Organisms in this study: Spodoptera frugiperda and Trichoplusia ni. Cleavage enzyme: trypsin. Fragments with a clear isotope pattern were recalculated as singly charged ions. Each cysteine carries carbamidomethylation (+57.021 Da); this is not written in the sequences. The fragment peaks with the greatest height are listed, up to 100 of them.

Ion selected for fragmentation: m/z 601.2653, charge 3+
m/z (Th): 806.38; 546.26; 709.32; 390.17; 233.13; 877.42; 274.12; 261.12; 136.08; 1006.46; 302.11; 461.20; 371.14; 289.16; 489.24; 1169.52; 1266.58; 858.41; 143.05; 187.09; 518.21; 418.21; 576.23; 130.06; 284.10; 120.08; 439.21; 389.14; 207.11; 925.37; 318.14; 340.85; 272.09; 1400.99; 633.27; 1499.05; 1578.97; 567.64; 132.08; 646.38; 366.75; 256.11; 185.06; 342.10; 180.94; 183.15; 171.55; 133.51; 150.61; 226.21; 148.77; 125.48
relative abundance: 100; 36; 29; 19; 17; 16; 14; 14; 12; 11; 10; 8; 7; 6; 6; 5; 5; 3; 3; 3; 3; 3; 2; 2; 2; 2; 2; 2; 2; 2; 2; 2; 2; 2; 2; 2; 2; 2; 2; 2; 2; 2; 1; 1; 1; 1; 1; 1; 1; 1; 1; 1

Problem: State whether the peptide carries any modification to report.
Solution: No modification to report.

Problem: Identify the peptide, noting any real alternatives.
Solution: {"DWSFPYEAPYGAEGGR": "99%"}

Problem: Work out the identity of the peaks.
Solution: imm. F at 120.08, imm. Y at 136.08, int(PY-CO) at 233.13, int(PY) at 261.12, a2 at 274.12, b2-H2O at 284.10, y3 at 289.16, b2 at 302.11, int(PYG) at 318.14, b3-H2O at 371.14, b3 at 389.14, int(PYE) at 390.17, y4 at 418.21, y9(2+) at 439.21, int(PYEA) at 461.20, y5 at 489.24, b4-H2O at 518.21, y6 at 546.26, b5 at 633.27, y7 at 709.32, y8 at 806.38, y9 at 877.42, b7 at 925.37, y10 at 1006.46, y11 at 1169.52, y12 at 1266.58

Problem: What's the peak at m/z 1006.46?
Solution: The ion at m/z 1006.46 is y10, corresponding to the last 10 residues (EAPYGAEGGR), charge 1+.

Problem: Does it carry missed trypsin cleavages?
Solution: No.

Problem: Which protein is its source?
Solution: Atlastin-like isoform X1 (LOC113504803, A0A7E5WQM7, Trichoplusia ni), residues 251 to 266; the same sequence is also encoded elsewhere (other genes: 1).

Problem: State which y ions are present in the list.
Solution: y3, y4, y5, y6, y7, y8, y9, y10, y11 and y12.